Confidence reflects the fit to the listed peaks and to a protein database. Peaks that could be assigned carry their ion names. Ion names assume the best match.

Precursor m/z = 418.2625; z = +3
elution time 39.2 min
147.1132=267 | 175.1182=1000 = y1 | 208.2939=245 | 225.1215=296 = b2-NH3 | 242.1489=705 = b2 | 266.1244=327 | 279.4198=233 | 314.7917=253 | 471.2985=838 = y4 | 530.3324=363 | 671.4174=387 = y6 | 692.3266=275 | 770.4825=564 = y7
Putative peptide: LQLQVSLPAKR (confidence 0.99)
Modified residues: none | Chemical formula: C56H101N17O15 | Precursor mass error: -0.5 ppm | Intensity explained: 66% | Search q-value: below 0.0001 | Observed mass: 1251.766 Da | Residues the ladder does not order: L1-Q2, L3-Q4, S6-L7, P8-K10

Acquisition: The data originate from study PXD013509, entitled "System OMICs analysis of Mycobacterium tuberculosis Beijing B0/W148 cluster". Sampled organism(s): Mycobacterium tuberculosis. Experimental condition: material: cells; medium: Middlebrook 7H9 with OADC; extract: whole-cell lysate, in-gel trypsin digest. The peptides result from digestion with trypsin. Instrument: Q Exactive.